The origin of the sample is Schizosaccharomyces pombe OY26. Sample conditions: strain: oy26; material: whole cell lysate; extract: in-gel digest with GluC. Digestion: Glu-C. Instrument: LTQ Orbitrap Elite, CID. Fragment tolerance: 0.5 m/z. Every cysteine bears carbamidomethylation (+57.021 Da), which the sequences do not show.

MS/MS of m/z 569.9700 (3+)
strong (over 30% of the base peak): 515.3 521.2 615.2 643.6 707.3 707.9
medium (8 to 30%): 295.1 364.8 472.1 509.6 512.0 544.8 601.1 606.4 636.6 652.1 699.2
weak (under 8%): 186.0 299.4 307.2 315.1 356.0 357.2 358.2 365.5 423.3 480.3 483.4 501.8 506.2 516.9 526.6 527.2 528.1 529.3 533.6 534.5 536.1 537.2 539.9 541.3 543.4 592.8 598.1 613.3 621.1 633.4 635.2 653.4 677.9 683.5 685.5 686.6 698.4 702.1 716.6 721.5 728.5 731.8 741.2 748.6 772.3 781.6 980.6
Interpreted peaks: 295.1 -> y(2), 423.3 -> y(3), 480.3 -> y(4), 980.6 -> y(8), 613.3 -> b(5), 728.5 -> b(6), 364.8 -> b(6)++, 501.8 -> b(8)++, 615.2 -> b(10)++, 643.6 -> b(11)++, 707.3 -> b(12)++, 472.1 -> b(12)+++, 521.2 -> b(13)+++, 699.2 -> b(12)-NH3++
Potential peptides:
  RARTKDCNLLGKFE	99%
Modified residues: only the fixed ones; Matched intensity: 42%; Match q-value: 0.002; Residues whose order the peaks leave open: R1-K5, C7-N8